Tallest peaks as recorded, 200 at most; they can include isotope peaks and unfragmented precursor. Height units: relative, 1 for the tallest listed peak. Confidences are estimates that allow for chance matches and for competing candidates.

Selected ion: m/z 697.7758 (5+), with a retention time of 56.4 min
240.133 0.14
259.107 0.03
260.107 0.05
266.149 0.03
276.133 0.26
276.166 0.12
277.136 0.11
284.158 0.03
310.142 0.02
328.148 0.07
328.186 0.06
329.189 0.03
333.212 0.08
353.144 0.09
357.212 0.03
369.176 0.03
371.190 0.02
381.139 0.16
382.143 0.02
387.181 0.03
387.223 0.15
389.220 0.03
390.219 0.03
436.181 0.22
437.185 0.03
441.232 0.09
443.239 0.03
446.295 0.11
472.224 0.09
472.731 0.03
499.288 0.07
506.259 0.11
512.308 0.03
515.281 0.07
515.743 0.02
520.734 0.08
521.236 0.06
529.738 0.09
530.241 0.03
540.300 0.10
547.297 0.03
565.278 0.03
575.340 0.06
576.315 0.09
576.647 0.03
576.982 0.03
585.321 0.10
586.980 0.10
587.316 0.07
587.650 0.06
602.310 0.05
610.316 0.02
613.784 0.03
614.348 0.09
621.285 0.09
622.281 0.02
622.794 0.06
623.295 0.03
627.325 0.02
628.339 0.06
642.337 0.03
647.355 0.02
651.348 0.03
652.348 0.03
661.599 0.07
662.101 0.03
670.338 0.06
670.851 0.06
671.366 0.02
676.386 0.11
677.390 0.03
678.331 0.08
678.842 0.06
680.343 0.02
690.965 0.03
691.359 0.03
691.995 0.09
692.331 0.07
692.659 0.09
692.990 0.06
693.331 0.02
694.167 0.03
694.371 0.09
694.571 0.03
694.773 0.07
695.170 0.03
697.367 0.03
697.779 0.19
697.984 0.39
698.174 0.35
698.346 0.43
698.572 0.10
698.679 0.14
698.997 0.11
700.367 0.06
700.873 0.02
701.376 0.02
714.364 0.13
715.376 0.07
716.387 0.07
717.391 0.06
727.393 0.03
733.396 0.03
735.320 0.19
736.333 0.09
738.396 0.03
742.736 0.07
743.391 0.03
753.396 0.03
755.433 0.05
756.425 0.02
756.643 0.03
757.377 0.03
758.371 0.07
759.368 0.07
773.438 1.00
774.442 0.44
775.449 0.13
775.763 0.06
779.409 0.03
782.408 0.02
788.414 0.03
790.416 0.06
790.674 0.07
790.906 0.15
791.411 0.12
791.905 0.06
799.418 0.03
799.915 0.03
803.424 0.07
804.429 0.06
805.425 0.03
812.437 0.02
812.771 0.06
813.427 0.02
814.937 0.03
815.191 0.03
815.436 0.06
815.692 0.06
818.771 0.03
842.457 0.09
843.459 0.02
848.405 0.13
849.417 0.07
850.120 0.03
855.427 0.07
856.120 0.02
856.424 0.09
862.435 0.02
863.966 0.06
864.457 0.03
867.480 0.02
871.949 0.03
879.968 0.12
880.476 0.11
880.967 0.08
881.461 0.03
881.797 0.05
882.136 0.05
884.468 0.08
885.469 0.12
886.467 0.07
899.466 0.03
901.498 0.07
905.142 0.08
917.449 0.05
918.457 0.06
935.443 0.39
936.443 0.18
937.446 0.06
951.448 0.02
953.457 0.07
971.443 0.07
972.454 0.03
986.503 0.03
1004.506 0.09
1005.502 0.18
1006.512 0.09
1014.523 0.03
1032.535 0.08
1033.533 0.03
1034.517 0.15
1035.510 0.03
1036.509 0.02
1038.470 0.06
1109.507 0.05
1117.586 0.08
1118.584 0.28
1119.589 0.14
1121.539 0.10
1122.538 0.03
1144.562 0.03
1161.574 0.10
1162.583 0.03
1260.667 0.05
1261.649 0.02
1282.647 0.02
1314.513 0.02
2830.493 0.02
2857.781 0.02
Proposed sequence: VEVKEEKPSVSKEEKPSVSKVEMQPTELVSK
Certainty: 0.99
PTMs: none
Chemical formula: C151H258N38O53S
Calculated monoisotopic mass: 3483.8382 Da
Precursor mass error: +1.3 ppm
Matched intensity: 31%
Source protein: Band 4.1-like protein 2 (EPB41L2, O43491)
Protein positions: 141-171
Residues whose order the peaks leave open: V1-V3, K4-E5, P8-E14, P16-V18, S19-V21, V29-K31
Fragment assignments: y3 333.212 | y4 446.295 | y5 575.340 | y6 676.386 | y7 773.438 | y7++ 387.223 | y8 901.498 | y9 1032.535 | y10 1161.574 | y13++ 738.396 | y16++ 879.968 | y16+++ 586.980 | b3 328.186 | b5 585.321 | b6 714.364 | b7 842.457 | b14++ 799.915 | b15++ 863.966 | b15+++ 576.315 | y7-H2O 755.433 | y8-NH3 884.468 | y9-H2O 1014.523 | y10-NH3 1144.562 | y14-NH3++ 779.409 | b5-H2O++ 284.158 | b14-H2O++ 790.906 | precursor-H2O^5 694.167 | precursor-NH3^5 694.371 | internal PTE-H2O 310.142 | internal PTE 328.148 | internal EVK 357.212 | internal PSVS 371.190 | internal PTEL 441.232 | internal PSVSK 499.288 | internal KEEK 515.281 | internal PTELV 540.300 | b3 13C 329.189 | b15+++ 13C 576.647 | b15+++ 13C2 576.982 | y16+++ 13C 587.316 | y16+++ 13C2 587.650 | y6 13C 677.390 | precursor-NH3^5 13C 694.571 | precursor-NH3^5 13C2 694.773 | y7 13C 774.442 | y7 13C2 775.449 | b14-H2O++ 13C 791.411 | b7 13C 843.459 | y16++ 13C 880.476 | y9 13C 1033.533 | y10 13C 1162.583

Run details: Sample from Homo sapiens. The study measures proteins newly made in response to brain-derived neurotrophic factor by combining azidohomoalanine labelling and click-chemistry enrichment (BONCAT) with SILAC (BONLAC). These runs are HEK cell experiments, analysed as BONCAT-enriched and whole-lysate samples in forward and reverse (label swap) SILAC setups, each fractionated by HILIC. Experimental condition: material: cultured cells; fraction: HILIC fraction 13. Protease for the digest: trypsin. MS/MS fragmentation: HCD.